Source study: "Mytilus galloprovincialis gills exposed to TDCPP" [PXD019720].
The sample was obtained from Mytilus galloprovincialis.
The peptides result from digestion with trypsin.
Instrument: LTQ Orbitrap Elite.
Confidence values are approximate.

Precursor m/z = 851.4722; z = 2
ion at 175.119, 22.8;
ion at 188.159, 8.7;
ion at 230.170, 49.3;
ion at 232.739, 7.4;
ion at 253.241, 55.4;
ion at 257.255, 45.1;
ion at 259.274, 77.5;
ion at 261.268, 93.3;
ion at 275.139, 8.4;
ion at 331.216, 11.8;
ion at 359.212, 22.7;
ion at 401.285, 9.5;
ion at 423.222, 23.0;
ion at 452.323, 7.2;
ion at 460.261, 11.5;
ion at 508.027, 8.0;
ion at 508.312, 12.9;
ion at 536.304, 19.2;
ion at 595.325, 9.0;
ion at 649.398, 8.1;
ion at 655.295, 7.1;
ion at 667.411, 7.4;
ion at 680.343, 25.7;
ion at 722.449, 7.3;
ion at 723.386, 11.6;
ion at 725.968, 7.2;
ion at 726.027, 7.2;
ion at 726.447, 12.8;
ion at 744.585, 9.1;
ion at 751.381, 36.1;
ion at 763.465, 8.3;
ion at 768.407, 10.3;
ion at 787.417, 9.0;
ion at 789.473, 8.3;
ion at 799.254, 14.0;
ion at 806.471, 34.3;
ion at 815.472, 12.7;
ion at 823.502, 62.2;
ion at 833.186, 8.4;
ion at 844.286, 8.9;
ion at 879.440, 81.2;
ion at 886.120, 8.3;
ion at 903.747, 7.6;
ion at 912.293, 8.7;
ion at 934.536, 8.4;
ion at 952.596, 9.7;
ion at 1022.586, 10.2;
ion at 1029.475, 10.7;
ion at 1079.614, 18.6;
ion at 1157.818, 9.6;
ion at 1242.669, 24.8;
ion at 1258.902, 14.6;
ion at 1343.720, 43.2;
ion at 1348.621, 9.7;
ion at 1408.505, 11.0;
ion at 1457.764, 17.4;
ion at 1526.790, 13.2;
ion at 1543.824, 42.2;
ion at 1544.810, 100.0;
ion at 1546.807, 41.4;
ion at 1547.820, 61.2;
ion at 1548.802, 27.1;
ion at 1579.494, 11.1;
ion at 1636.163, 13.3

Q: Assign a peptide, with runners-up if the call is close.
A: (+229.16)-ETYGAQPPVELLR (prob. 99%)

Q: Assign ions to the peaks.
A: {"175.119": "y1", "401.285": "y3", "726.447": "y6", "823.502": "y7", "1022.586": "y9", "1079.614": "y10", "1242.669": "y11", "1343.720": "y12", "359.212": "b1", "460.261": "b2", "680.343": "b4", "751.381": "b5", "879.440": "b6", "806.471": "y7-NH3", "934.536": "y8-NH3", "331.216": "a1", "595.325": "a3", "723.386": "a5", "423.222": "int(PPVE)", "536.304": "int(PPVEL)", "230.170": "tag ion"}

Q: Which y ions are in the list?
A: y1, y3, y6, y7, y9, y10, y11 and y12.